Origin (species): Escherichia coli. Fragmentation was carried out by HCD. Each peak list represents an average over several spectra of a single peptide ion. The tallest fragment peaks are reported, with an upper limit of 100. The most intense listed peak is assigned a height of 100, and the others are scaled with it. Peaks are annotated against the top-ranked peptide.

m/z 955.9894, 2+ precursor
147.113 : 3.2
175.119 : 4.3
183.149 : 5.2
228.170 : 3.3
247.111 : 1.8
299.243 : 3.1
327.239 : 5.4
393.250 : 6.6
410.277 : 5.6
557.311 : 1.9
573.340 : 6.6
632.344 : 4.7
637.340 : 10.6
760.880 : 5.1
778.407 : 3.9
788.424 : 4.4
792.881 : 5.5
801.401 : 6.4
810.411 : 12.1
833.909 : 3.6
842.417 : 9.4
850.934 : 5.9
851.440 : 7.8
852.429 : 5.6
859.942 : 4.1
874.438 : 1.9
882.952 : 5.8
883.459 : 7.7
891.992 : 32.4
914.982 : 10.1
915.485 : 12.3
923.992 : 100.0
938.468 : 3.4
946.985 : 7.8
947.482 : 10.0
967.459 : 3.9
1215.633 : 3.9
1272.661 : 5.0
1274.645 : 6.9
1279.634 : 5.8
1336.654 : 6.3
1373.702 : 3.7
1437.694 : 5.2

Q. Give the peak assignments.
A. y1 = 147.113, y3 = 393.250, y5 = 637.340, y7 = 852.429, y8 = 967.459, y11 = 1279.634, y12 = 1336.654, y13 = 1437.694, y14++ = 792.881, y15++ = 842.417, b2 = 228.170, b3 = 327.239, b6 = 632.344, b12 = 1274.645, y5-CH4SO = 573.340, y7-CH4SO = 788.424, y11-CH4SO = 1215.633, y12-CH4SO = 1272.661, y13-CH4SO = 1373.702, y14-CH4SO++ = 760.880, y15-CH4SO++ = 810.411, b4-CH4SO = 410.277, b5-H2O = 557.311, a3 = 299.243, precursor-CH4SO++ = 923.992, precursor-H2O++ = 946.985, precursor-NH3++ = 947.482

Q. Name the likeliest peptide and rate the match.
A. KVVM(ox)TGPSKDNTPM(ox)FVK
Confidence: near certain

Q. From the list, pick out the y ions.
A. y1, y3, y5, y7, y8, y11, y12, y13, y14 and y15.

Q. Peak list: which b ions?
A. b2, b3, b6 and b12.